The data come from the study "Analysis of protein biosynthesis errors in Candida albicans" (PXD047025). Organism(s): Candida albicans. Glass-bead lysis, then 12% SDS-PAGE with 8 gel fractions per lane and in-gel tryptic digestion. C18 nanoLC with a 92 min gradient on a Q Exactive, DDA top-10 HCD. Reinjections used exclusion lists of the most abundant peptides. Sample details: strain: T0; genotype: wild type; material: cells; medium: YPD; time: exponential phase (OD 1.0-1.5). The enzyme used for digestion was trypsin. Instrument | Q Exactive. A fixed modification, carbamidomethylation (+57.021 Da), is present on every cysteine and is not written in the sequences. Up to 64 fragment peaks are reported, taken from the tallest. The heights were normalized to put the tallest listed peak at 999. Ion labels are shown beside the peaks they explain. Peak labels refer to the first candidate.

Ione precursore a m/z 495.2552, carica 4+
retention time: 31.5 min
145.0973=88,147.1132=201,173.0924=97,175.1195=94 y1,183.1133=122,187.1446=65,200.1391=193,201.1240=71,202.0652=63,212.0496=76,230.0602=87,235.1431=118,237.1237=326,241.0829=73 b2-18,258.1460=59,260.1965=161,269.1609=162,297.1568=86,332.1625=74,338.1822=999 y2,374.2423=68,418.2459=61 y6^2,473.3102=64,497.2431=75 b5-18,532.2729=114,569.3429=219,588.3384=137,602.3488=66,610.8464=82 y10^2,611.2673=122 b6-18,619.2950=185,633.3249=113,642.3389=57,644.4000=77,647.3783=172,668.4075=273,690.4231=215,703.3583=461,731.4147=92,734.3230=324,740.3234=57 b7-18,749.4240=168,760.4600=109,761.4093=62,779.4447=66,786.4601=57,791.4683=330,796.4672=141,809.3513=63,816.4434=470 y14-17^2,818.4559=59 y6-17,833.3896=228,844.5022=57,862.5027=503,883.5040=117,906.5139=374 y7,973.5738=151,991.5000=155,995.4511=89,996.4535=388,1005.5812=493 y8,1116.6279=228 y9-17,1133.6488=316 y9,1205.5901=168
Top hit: EEAKGNESQVALIRDYR
Estimated confidence: fairly confident
Modified residues: none | Error: +0.1 ppm | Explained intensity: 32% | Cleavages seen: 7 of 16 | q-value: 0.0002 | Taxon: Candida albicans | Observed mass: 1976.992 Da | Order taken from the database: E1-E7, L12-D15
Likely interfering peptide: KAFAIAEIK (2+), giving 147.1132 (y1), 200.1391 (b2), 260.1965 (y2), 644.4000 (y6), 731.4147 (b7), 791.4683 (y7), 862.5027 (y8)